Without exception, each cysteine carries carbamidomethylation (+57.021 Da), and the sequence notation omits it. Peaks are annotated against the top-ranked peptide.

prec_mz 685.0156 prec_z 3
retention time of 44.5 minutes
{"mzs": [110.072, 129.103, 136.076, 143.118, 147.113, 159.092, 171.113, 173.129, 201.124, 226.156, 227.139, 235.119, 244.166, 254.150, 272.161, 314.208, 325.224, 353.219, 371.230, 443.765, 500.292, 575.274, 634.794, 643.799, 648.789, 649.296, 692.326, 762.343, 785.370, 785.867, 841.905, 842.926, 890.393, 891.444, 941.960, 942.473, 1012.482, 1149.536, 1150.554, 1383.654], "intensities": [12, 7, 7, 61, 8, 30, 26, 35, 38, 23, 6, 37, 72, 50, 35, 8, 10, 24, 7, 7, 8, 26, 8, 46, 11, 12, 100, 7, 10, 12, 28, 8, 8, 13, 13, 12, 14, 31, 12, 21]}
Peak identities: y1+ +K 147.113, y2+ +P 244.166, y8+ 1012.482, y9+ +H 1149.536, y9++ 575.274, y10++ +H 643.799, y11+ +P 1383.654, y11++ 692.326, y12++ +W 785.370, y13++ +L 841.905, y14++ +V 891.444, y15++ +T 941.960, b2+ +GL 171.113, b3+ +T 272.161, b4+ +V 371.230, y1-H2O+ 129.103, y2-H2O+ 226.156, y2-NH3+ 227.139, y10-H2O++ 634.794, b3-H2O+ 254.150, b4-H2O+ 353.219, a2+ 143.118, internal-TV-CO 173.129, internal-TV 201.124, internal-PH 235.119, internal-LTV 314.208, internal-TVLW 500.292, imm. H 110.072, imm. Y 136.076, imm. W 159.092, y12++ iso1 785.867
Suggested sequence: GLTVLWPHHQDFQSYPK [0.99]
Calculated monoisotopic mass: 2052.0217 Da; Mass error: +1.6 ppm; Share of listed intensity explained: 90%; Bond coverage: 10 of 16; Protein match: Interleukin-1 receptor type 2 (IL1R2, P27930); Stretches of unproven order: G1-L2, Q10-Y15

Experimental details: The biological material was derived from Homo sapiens. Fragmentation was done with HCD.